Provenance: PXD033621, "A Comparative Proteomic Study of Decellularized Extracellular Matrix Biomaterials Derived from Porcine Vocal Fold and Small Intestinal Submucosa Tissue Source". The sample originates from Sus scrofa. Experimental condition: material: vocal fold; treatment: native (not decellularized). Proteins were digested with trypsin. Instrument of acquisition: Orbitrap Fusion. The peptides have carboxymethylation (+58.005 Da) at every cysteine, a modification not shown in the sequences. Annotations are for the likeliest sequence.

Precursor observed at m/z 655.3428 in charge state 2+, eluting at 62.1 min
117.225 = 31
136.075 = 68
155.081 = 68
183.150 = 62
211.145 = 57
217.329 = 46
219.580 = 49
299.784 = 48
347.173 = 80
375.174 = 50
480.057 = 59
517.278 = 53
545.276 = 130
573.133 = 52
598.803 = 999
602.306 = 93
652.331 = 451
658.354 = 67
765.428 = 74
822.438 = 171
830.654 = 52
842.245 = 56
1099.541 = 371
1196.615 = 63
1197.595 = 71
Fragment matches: y6 652.331, y7 +L 765.428, y8 +G 822.438, y11 +GGY 1099.541, y12 +P 1196.615, y12(2+) 598.803, b2 +LP 211.145, b6 545.276, b7 +L 658.354, a2 183.150, a6 517.278, int(PG) 155.081, imm(Y) 136.075
Proposed peptide: LPGGYGLPYSTGK, 90%
Molecular formula: C61H92N14O18
Error: -0.3 ppm
Cleavages seen: 5 of 12
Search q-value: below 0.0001